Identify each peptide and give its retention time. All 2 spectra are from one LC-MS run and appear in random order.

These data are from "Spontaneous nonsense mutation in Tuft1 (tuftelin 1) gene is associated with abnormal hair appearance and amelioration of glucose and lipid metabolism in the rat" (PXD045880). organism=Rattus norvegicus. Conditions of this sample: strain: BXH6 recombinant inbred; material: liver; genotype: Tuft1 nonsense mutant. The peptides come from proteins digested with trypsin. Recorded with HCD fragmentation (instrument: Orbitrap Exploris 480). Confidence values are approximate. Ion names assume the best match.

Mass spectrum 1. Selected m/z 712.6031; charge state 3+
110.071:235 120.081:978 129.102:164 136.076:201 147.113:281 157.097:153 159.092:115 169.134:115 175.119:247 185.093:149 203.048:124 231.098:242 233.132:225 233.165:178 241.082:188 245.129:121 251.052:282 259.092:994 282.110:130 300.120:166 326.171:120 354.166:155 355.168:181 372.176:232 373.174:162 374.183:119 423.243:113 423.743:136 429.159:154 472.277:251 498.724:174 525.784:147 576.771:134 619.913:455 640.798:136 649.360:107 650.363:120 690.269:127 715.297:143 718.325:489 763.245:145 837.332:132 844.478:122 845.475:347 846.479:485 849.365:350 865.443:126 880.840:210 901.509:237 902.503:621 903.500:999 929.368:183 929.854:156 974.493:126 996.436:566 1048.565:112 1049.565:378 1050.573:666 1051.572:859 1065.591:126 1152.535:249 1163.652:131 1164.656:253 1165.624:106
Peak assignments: F immonium (120.081), y8 (996.436), y6 (718.325), y7 (849.365), a2 (251.052), y10 (1152.535), y1 (175.119), H immonium (110.071), y16++ (880.840), y17++ (929.368), y8++ (498.724), PSD internal (300.120), y13++ (715.297), y12++ (640.798), y10++ (576.771), y15++ (837.332), PSD-H2O internal (282.110)
Plausible peptides:
* EC[Methylthio]PSDEC[Methylthio]GAGVFMGSHFDR	0.90
Recorded at 90.3 min

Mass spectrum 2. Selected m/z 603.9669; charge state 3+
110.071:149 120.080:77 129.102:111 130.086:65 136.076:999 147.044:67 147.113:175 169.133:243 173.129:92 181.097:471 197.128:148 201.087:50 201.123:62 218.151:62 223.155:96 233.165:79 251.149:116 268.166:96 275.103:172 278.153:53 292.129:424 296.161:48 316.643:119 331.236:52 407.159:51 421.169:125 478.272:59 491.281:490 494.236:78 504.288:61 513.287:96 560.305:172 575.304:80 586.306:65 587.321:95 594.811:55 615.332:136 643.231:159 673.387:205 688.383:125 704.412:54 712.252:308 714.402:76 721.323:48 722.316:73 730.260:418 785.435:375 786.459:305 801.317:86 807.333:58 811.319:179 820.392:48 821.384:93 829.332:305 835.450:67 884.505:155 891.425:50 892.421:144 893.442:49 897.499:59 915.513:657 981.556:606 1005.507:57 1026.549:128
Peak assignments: y9 (981.556), y9++ (491.281), b7 (730.260), y7 (785.435), b7-H2O (712.252), b8 (829.332), b8-H2O (811.319), y1 (147.113), b6 (643.231), y8 (884.505), H immonium (110.071), y5 (615.332), b2 (251.149), y1-H2O (129.102), a2 (223.155), PVA internal (268.166), b5 (494.236), y6 (714.402), y1-NH3 (130.086), y4 (478.272), y2 (278.153)
Plausible peptides:
* HLEGGC[Methylthio]SVPVAVHTVMK	0.99
Recorded at 61.8 min